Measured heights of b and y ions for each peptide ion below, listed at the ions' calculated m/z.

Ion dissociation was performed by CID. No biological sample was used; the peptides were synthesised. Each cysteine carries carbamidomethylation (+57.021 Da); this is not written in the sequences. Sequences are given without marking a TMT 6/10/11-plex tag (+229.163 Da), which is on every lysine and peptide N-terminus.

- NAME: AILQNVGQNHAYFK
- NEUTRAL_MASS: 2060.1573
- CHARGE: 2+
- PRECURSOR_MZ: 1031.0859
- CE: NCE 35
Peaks
301.207=120 b1,376.276=460 y1,414.291=440 b2,523.344=430 y2,
527.375=390 b3,597.317=30 y8(2+),646.851=10 y9(2+),652.867=130 b10(2+),
655.434=519 b4,686.407=619 y3,688.386=180 b11(2+),703.873=50 y10(2+),
757.445=500 y4,767.902=50 y11(2+),769.477=889 b5,824.444=150 y12(2+),
843.452=140 b13(2+),868.545=819 b6,880.986=210 y13(2+),894.503=769 y5,
925.567=270 b7,1008.546=460 y6,1053.625=210 b8,1136.605=80 y7,
1167.668=300 b9,1193.626=999 y8,1292.695=280 y9,1304.727=250 b10,
1375.764=280 b11,1406.738=430 y10,1534.796=110 y11,1538.828=200 b12,
1647.880=200 y12,1685.896=220 b13,1760.964=50 y13

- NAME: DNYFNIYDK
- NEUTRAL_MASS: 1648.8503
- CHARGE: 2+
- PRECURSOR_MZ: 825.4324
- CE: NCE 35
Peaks
345.197=170 b1,376.276=899 y1,459.240=130 b2,491.303=160 y2,
622.303=230 b3,653.337=20 y8(2+),654.366=430 y3,767.450=180 y4,
769.372=250 b4,881.493=260 y5,883.415=400 b5,996.499=340 b6,
1028.561=300 y6,1159.562=160 b7,1191.625=130 y7,1274.589=999 b8,
1305.668=200 y8

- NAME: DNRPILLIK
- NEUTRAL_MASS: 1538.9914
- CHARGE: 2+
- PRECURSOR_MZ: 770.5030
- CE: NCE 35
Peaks
345.197=30 b1,376.276=80 y1,489.360=30 y2,526.327=20 b7(2+),
541.387=20 y7(2+),582.869=20 b8(2+),598.408=999 y8(2+),602.444=30 y3,
615.341=40 b3,715.528=20 y4,925.665=140 y6,938.562=10 b6,
1051.646=20 b7,1164.730=60 b8,1195.809=30 y8

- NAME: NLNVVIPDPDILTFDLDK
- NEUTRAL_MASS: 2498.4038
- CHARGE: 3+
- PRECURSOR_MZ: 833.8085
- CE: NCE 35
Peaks
344.213=20 b1,376.276=240 y1,457.297=20 b2,484.269=10 y6(2+),
491.303=220 y2,540.811=40 y7(2+),571.340=30 b3,597.353=30 y8(2+),
604.387=160 y3,654.866=40 y9(2+),670.409=90 b4,703.392=100 y10(2+),
719.414=280 y4,760.906=50 y11(2+),769.477=370 b5,809.432=709 y12(2+),
866.482=190 y5,882.561=999 b6,915.509=30 y14(2+),965.043=40 y15(2+),
967.530=110 y6,979.614=30 b7,1022.064=20 y16(2+),1078.606=20 y17(2+),
1080.614=90 y7,1094.641=70 b8,1193.698=20 y8,1306.720=10 b10,
1308.725=10 y9,1405.778=10 y10,1419.804=20 b11,1617.857=50 y12

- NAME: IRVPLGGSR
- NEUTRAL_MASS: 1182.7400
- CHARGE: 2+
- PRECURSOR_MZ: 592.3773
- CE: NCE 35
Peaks
175.119=147 y1,262.151=29 y2,343.254=147 b1,376.194=294 y4,
404.784=88 b5(2+),421.254=118 y8(2+),433.295=59 b6(2+),461.805=59 b7(2+),
489.278=118 y5,499.355=441 b2,505.321=294 b8(2+),586.331=999 y6,
598.424=118 b3,685.399=529 y7,695.477=59 b4,808.561=294 b5,
841.500=59 y8,922.604=59 b7,1009.636=441 b8

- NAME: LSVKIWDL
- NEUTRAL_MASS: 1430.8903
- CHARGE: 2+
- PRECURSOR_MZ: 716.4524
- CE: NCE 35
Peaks
343.254=30 b1,430.286=40 b2,443.810=120 b4(2+),500.352=150 b5(2+),
529.355=20 b3,593.392=90 b6(2+),650.905=999 b7(2+),886.613=10 b4,
903.550=30 y5,999.697=10 b5,1002.619=20 y6,1089.651=70 y7

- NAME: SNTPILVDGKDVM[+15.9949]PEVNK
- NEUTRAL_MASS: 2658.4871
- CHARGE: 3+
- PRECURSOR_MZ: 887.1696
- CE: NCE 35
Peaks
376.276=143 y1,490.319=48 y2,532.293=95 b3,589.387=95 y3,
742.430=95 b5,795.950=999 y10(2+),799.961=380 b11(2+),815.482=238 y5,
849.496=238 b12(2+),853.463=285 y11(2+),855.514=333 b6,923.013=95 b13(2+),
954.582=190 b7,1036.061=48 b15(2+),1061.586=95 y7,1064.608=95 y15(2+),
1069.609=809 b8,1085.595=48 b16(2+),1142.617=48 b17(2+)

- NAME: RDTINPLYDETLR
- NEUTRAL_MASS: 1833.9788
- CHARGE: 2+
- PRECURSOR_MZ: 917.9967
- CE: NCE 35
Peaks
386.271=109 b1,389.251=140 y3,463.766=62 b6(2+),501.298=187 b2,
503.764=47 y8(2+),518.293=780 y4,520.309=94 b7(2+),602.346=187 b3,
617.327=16 y10(2+),633.320=109 y5,659.354=187 b9(2+),715.430=281 b4,
723.875=31 b10(2+),725.365=16 y12(2+),774.399=47 b11(2+),796.384=78 y6,
829.473=203 b5,830.941=250 b12(2+),1006.520=140 y8,1039.610=62 b7,
1120.563=62 y9,1202.673=62 b8,1233.647=94 y10,1317.700=999 b9,
1334.695=250 y11,1446.743=94 b10,1449.722=234 y12,1660.874=156 b12